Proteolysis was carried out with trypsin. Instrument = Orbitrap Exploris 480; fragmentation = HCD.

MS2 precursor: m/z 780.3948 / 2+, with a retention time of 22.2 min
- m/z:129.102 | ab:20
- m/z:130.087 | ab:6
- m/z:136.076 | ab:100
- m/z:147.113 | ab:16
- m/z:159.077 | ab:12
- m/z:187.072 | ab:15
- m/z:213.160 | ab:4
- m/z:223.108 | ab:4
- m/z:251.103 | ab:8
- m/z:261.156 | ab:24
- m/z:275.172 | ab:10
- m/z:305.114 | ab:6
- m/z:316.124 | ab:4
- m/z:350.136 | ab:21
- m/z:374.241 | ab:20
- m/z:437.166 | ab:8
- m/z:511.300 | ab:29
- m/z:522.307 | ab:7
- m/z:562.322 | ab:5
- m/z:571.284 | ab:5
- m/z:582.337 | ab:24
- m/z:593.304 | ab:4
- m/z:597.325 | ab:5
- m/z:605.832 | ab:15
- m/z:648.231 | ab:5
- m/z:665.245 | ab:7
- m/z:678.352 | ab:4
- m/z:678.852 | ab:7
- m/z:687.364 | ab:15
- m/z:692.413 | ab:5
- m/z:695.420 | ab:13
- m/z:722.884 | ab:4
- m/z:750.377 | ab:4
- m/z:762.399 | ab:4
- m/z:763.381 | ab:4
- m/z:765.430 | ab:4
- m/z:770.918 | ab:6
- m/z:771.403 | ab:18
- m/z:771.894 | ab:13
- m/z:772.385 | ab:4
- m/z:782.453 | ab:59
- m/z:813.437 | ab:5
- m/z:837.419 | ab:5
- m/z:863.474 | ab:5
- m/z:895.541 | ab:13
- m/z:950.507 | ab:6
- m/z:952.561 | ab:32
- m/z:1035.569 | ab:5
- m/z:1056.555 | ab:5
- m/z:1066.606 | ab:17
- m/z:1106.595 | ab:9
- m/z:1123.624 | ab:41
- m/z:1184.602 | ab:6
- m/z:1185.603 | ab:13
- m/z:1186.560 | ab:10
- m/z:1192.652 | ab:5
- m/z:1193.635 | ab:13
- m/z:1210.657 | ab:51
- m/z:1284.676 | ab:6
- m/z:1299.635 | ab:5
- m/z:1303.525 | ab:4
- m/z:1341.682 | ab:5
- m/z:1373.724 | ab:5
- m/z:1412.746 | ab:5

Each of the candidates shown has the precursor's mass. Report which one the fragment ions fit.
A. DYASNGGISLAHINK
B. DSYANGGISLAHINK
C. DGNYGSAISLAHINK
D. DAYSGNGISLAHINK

DAYSGNGISLAHINK, option D. Looking at matched b and y ions, we get 19 for A, 16 for B, 12 for C and 22 for D.

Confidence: 99%
Interpreted peaks:
147.113	y1
261.156	y2
374.241	y3
511.300	y4
582.337	y5
695.420	y6
782.453	y7
895.541	y8
952.561	y9
1066.606	y10
1123.624	y11
562.322	y11^2
1210.657	y12
605.832	y12^2
1373.724	y13
687.364	y13^2
722.884	y14^2
187.072	b2
350.136	b3
437.166	b4
1186.560	b12
1299.635	b13
129.102	y1-H2O
130.087	y1-NH3
765.430	y7-NH3
1106.595	y11-NH3
1192.652	y12-H2O
1193.635	y12-NH3
678.352	y13-H2O^2
678.852	y13-NH3^2
648.231	b7-NH3
159.077	a2
223.108	int(YS-CO)
251.103	int(YS)
316.124	int(SGNG)
136.076	imm(Y)